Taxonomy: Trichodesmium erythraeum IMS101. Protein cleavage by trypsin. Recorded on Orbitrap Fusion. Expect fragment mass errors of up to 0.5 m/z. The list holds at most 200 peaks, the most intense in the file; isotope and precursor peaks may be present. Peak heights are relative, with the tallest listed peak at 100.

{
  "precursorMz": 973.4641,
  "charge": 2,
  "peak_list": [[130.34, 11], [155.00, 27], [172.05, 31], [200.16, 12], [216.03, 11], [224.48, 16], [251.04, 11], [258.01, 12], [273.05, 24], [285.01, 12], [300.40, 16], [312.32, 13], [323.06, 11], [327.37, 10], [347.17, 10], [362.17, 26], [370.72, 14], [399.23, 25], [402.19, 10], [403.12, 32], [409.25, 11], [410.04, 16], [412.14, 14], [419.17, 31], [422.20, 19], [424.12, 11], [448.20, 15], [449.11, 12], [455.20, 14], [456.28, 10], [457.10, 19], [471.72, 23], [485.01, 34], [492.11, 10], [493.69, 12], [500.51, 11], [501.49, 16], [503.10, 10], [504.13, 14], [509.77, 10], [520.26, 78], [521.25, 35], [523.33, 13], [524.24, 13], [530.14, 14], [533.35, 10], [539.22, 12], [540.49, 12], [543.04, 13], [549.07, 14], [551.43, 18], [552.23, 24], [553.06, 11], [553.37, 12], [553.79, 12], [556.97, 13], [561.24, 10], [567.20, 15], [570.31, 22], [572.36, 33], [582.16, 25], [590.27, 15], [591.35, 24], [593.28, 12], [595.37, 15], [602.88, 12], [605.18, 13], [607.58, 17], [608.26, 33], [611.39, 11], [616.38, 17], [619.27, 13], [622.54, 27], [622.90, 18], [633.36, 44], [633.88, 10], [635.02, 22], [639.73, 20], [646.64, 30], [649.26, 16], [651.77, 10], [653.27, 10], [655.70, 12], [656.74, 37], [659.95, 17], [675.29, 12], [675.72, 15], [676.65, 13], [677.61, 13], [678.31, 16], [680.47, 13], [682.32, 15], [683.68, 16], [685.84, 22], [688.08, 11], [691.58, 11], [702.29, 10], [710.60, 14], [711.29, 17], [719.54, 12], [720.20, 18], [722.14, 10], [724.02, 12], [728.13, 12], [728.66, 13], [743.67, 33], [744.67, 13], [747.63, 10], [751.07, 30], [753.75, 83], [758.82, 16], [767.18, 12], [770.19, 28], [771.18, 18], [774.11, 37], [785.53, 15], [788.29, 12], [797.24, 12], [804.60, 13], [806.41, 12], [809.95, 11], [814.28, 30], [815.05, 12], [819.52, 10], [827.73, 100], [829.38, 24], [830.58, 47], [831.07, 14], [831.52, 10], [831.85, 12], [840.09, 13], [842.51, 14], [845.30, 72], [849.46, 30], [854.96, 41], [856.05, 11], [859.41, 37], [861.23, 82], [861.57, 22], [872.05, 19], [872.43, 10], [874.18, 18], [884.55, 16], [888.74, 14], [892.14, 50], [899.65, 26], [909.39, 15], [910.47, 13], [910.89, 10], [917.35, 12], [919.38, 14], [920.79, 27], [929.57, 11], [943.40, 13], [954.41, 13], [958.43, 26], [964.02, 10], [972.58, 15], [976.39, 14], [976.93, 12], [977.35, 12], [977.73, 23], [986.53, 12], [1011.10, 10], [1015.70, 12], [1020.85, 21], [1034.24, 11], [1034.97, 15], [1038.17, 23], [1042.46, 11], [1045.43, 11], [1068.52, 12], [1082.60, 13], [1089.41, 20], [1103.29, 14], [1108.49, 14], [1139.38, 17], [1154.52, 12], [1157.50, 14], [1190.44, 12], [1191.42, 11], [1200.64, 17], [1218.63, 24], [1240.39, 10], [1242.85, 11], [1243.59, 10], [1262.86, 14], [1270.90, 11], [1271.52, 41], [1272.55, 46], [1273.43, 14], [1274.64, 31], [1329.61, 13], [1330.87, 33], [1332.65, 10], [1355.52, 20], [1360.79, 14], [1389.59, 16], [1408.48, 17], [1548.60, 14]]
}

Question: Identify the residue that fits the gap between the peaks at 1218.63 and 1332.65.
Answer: Delta = 114.02; match: asparagine (N) (residue mass 114.04).

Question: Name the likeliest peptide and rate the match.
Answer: GNINGTGNELDNNITGNTK [firm]

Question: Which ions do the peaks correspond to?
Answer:
362.17	y3
419.17	y4
520.26	y5
633.36	y6
861.23	y8
976.39	y9
1218.63	y11
1332.65	y12
1389.59	y13
172.05	b2
399.23	b4
402.19	y4-NH3
155.00	b2-NH3
539.22	b6-H2O
711.29	b8-NH3
521.25	y5 isotope